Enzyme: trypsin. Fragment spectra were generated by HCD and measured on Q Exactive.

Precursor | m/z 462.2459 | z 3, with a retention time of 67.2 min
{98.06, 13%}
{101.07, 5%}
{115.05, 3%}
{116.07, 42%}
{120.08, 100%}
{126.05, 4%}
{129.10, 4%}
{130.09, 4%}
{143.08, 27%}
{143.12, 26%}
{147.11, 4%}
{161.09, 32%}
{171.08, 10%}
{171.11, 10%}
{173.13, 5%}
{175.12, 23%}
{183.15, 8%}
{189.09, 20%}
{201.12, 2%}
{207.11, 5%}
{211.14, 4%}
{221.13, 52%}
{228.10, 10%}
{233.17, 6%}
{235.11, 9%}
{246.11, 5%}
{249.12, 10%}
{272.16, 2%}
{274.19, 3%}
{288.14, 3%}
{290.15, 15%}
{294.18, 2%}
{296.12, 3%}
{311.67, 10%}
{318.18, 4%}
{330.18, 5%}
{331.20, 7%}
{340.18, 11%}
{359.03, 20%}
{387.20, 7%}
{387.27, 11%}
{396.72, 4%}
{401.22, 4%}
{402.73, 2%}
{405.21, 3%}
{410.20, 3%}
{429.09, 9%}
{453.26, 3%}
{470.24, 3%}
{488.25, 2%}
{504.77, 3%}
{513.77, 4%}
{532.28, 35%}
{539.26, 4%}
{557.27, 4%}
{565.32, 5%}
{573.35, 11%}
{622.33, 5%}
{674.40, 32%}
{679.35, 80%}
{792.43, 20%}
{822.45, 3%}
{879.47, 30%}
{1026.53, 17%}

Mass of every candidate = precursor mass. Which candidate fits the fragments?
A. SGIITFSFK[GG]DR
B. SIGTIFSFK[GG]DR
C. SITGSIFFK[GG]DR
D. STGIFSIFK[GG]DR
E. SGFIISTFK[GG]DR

D

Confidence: 99%
Annotation:
y1+: 175.12
y2+: 290.15
y3+: 532.28
y4+: 679.35
y4++: 340.18
y5+: 792.43
y5++: 396.72
y6+: 879.47
y7+: 1026.53
y7++: 513.77
b2+: 189.09
b3+: 246.11
y7-H2O++: 504.77
b2-H2O+: 171.08
b3-H2O+: 228.10
b5-H2O+: 488.25
a2+: 161.09
int(GI-CO): 143.12
int(GI): 171.11
int(SI-CO): 173.13
int(SI): 201.12
int(FS-CO): 207.11
int(FS): 235.11
int(TGI): 272.16
int(GIF): 318.18
int(GIFS): 405.21
imm(F): 120.08